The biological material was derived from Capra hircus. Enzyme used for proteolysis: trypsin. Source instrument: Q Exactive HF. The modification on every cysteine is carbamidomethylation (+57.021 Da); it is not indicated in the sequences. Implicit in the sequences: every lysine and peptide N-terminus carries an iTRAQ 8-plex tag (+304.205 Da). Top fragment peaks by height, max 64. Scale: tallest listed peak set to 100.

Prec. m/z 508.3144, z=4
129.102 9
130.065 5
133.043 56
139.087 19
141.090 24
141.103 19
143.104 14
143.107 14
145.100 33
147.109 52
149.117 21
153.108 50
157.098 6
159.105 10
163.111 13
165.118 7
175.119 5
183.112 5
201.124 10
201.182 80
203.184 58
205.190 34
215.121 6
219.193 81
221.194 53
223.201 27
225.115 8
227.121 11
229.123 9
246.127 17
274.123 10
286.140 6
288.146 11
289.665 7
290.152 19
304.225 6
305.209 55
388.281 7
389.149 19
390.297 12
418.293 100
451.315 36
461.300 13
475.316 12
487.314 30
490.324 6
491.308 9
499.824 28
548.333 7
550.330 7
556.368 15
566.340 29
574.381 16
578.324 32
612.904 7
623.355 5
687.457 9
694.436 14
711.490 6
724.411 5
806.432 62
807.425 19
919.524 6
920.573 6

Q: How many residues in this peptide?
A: 9 residues long.

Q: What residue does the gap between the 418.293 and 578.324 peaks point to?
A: Observed difference: 160.031. Matching residue: cysteine (C) with carbamidomethylation. Residue mass: 160.031.

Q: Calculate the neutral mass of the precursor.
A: Taking the proton mass 1.00728 off the m/z and then multiplying by 4 gives 2029.228 Da.

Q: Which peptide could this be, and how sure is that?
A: ICLDILKDK (firm, 99%)

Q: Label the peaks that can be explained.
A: 133.043 (immonium C(cam)); 305.209 (intact tag); 389.149 (int. CLD); 390.297 (a1); 418.293 (b1); 451.315 (y1); 491.308 (y3-NH3++); 499.824 (y3++); 548.333 (y2-H2O); 550.330 (a2); 556.368 (y4++); 566.340 (y2); 578.324 (b2); 612.904 (y5++); 806.432 (b4); 919.524 (b5)

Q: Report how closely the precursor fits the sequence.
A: theoretical_mz=508.3166; error=-4.4 ppm.

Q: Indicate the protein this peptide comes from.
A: UBC core domain-containing protein (A0A8C2RD24), residues 153 to 161 (shared; other genes: 4).